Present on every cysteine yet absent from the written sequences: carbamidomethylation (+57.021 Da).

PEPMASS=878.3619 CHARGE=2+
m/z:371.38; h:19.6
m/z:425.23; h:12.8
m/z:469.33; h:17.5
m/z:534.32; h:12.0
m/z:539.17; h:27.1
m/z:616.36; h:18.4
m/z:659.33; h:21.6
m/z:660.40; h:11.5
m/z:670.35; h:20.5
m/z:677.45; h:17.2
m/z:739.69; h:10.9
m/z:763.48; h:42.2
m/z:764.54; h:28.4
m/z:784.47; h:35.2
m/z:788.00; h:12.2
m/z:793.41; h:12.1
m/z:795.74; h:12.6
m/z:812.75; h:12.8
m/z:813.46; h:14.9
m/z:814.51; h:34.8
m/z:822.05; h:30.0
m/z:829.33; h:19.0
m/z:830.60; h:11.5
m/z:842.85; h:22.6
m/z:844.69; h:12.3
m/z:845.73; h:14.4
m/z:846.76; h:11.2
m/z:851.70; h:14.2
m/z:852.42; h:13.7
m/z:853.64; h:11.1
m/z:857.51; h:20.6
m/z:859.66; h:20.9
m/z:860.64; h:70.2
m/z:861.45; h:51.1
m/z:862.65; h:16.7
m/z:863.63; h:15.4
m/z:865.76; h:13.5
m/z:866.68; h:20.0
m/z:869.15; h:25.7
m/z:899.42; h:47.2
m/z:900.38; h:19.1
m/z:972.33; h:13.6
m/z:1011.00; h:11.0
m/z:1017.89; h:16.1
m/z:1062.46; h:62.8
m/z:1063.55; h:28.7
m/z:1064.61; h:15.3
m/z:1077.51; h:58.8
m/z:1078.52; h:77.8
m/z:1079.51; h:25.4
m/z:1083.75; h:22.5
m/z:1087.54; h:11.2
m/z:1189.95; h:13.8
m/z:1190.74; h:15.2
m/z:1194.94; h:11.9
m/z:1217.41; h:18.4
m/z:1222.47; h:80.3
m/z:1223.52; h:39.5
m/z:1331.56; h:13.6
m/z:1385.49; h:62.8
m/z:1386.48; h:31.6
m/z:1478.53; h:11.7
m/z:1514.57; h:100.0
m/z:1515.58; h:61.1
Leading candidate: IQEYCYDNMNFMK (0.99)
Elemental formula: C76H110N18O24S3 | Monoisotopic mass: 1754.7102 Da | Precursor error: -0.6 ppm | Bond coverage: 11 of 12 | Precursor neutral mass: 1754.709 Da | Order taken from the database: M12-K13
Peak annotations: y3 at 425.23; y4 at 539.17; y5 at 670.35; y6 at 784.47; y7 at 899.42; y8 at 1062.46; y9 at 1222.47; y10 at 1385.49; y11 at 1514.57; y12^2 at 822.05; b4 at 534.32; b7 at 972.33; b9 at 1217.41; b10 at 1331.56; b11 at 1478.53; a6 at 829.33; y7 isotope at 900.38; y8 isotope at 1063.55; y9 isotope at 1223.52; y10 isotope at 1386.48; y11 isotope at 1515.58

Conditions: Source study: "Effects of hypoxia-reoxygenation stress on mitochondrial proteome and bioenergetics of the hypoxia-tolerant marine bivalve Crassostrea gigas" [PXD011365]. The material is from Magallana gigas. Recorded for this sample: material: gill mitochondria; extract: phosphoprotein-enriched mitochondrial proteins. Proteolytic enzyme: trypsin. MS2 resolution: low (0.5 m/z tolerance).